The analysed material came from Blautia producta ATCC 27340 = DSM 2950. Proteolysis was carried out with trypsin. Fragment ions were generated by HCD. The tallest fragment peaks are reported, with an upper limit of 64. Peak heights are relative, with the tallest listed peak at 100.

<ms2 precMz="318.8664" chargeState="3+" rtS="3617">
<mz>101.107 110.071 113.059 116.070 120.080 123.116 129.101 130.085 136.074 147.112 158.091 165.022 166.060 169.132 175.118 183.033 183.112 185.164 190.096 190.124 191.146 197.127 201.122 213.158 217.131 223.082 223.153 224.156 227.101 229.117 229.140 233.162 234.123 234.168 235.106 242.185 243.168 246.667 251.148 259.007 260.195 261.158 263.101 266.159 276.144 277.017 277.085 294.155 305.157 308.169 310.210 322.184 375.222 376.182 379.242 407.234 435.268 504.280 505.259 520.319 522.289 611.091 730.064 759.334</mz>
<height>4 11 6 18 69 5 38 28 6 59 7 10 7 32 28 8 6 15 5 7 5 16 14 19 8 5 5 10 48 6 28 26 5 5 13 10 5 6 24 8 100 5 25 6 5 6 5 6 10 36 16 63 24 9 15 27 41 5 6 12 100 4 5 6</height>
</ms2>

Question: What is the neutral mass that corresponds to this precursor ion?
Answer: It is 953.577 Da, since (m/z − 1.00728) × 3 gives that value.

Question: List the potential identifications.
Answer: IHGVLLFR
Confidence: 0.99
Runners-up: none in contention

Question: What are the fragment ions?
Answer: [(120.080, "immonium F"), (322.184, "y2"), (435.268, "y3"), (308.169, "b3"), (175.118, "y1"), (407.234, "b4"), (251.148, "b2"), (379.242, "a4"), (520.319, "b5"), (110.071, "immonium H"), (305.157, "y2-NH3"), (158.091, "y1-NH3"), (294.155, "internal HGV"), (223.153, "a2")]

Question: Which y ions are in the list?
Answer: y1, y2 and y3.

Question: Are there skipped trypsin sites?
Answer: No missed sites.

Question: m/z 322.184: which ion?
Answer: m/z 322.184, ion y2, the last 2 residues (FR), charge 1+.